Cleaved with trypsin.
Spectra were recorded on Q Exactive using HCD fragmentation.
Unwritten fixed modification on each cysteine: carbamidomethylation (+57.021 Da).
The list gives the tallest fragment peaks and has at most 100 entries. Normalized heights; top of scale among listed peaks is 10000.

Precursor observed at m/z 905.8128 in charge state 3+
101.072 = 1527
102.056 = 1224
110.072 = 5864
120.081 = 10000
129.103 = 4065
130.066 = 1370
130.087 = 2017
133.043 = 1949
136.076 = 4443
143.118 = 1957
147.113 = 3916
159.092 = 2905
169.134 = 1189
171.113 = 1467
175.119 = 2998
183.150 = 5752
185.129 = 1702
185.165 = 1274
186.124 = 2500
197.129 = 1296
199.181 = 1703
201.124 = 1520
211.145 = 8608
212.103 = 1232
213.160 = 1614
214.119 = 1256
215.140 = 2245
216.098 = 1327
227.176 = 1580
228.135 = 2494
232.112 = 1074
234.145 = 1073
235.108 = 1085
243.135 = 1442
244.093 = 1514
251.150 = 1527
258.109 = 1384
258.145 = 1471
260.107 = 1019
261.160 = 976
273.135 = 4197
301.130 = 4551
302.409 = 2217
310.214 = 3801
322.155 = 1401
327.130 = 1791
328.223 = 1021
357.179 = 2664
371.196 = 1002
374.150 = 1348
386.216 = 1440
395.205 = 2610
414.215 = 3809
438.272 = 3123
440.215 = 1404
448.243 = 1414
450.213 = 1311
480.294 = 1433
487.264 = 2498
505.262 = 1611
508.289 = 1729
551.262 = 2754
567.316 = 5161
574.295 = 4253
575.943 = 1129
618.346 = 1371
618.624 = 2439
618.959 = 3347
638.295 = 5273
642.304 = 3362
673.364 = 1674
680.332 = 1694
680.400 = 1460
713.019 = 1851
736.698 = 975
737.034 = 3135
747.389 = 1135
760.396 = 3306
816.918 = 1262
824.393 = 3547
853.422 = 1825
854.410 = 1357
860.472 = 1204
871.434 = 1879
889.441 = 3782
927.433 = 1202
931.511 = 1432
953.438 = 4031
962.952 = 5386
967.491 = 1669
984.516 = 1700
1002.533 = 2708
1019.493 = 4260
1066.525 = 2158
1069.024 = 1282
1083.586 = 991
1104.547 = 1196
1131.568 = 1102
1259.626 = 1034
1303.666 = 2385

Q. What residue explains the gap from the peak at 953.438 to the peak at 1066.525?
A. The step is 113.087; leucine or isoleucine (L/I) has residue mass 113.084 and matches it.

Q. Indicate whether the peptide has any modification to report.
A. Reportable modification: yes; oxidation on M22.

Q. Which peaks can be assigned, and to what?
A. 175.119: y1; 322.155: y2; 450.213: y3; 551.262: y4; 638.295: y5; 824.393: y7; 953.438: y8; 1066.525: y9; 816.918: y14++; 301.130: b2; 414.215: b3; 871.434: b7; 984.516: b8; 1083.586: b9; 487.264: y4-CH4SO; 574.295: y5-CH4SO; 673.364: y6-CH4SO; 760.396: y7-CH4SO; 889.441: y8-CH4SO; 1131.568: y10-CH4SO; 1259.626: y11-CH4SO; 853.422: b7-H2O; 854.410: b7-NH3; 967.491: b8-NH3; 273.135: a2; 386.216: a3; 310.214: int(LVP); 328.223: int(TIL); 357.179: int(INE); 371.196: int(QEI); 438.272: int(PLVQ); 567.316: int(PLVQE); 680.400: int(PLVQEI); 101.072: Q immonium; 102.056: E immonium; 159.092: W immonium

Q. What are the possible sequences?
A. NWINETILVPLVQEIESVSTQM(+15.99)R (90%)
Probable co-eluting peptide: HLVTM(+15.99)ATSEHVIM(+15.99)QNEALVALALIAALELGTAEK (4+, m/z 905.73): 147.113: y1; 251.150: b2; 448.243: y4; 505.262: y5; 618.346: y6; 747.389: y7; 860.472: y8; 931.511: y9